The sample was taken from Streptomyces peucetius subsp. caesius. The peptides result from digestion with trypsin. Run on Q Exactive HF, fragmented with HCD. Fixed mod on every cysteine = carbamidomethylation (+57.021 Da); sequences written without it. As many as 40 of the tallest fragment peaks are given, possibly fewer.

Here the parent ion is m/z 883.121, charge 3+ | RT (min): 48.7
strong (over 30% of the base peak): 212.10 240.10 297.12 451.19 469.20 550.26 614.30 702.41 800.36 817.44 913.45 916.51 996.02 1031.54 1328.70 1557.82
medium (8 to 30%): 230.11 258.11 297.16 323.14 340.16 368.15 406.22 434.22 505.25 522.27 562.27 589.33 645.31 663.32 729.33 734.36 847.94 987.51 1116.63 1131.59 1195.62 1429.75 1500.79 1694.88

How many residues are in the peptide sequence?
The peptide has 27 residues.

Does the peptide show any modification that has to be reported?
The answer is no.

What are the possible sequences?
EQGATVAPGAAHGATPDTVVDLTLAER
Probability correct: 99%
Other possibilities: none found

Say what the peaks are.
{"589.33": "y_5", "702.41": "y_6 +L", "817.44": "y_7 +D", "916.51": "y_8 +V", "1116.63": "y_10 +TV", "1328.70": "y_12 +PD", "1429.75": "y_13 +T", "1500.79": "y_14 +A", "1557.82": "y_15 +G", "1694.88": "y_16 +H", "847.94": "y_16²⁺", "996.02": "y_20²⁺", "1031.54": "y_21²⁺ +A", "1131.59": "y_23²⁺ +TV", "1195.62": "y_25²⁺ +GA", "258.11": "b_2 +EQ", "987.51": "y_20-NH3²⁺", "240.10": "b_2-H2O", "297.12": "b_3-H2O", "368.15": "b_4-H2O", "469.20": "b_5-H2O", "230.11": "a_2", "297.16": "int(APGA)"}